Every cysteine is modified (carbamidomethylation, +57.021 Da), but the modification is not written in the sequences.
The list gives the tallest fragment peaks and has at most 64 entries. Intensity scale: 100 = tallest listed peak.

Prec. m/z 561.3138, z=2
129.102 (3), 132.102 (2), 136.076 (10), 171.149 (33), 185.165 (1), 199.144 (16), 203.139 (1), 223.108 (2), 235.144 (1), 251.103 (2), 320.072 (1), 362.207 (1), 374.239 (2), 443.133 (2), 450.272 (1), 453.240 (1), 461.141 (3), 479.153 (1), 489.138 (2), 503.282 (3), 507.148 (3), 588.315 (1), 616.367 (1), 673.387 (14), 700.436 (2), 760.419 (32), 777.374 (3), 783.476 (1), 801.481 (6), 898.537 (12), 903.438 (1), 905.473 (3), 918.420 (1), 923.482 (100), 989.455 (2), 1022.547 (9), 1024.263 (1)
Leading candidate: VVYSGLENIK 0.99
Modified residues: none
Elemental formula: C51H84N12O16
Theoretical neutral mass: 1120.6128 Da
Bond coverage: 7 of 9
From protein: NmrA-like family domain-containing protein 1 (NMRAL1, Q9HBL8)
Residues: 109-118
Ions assigned:
129.102 3 y1-H2O
132.102 2 ?
136.076 10 imm(Y)
171.149 33 a2
185.165 1 ?
199.144 16 b2
203.139 1 ?
223.108 2 int YS-CO
235.144 1 ?
251.103 2 int YS
320.072 1 ?
362.207 1 b3
374.239 2 y3
443.133 2 ?
450.272 1 ?
453.240 1 y8-H2O²⁺
461.141 3 ?
479.153 1 ?
489.138 2 ?
503.282 3 y4
507.148 3 ?
588.315 1 ?
616.367 1 y5
673.387 14 y6
700.436 2 ?
760.419 32 y7
777.374 3 ?
783.476 1 ?
801.481 6 ?
898.537 12 ?
903.438 1 ?
905.473 3 y8-H2O
918.420 1 ?
923.482 100 y8
989.455 2 ?
1022.547 9 y9
1024.263 1 ?

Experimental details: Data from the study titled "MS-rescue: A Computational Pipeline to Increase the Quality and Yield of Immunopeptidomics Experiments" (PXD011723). Origin (species): Homo sapiens. Protease treatment was omitted before the peptides were measured. Measurements were performed with Orbitrap Fusion Lumos as the instrument.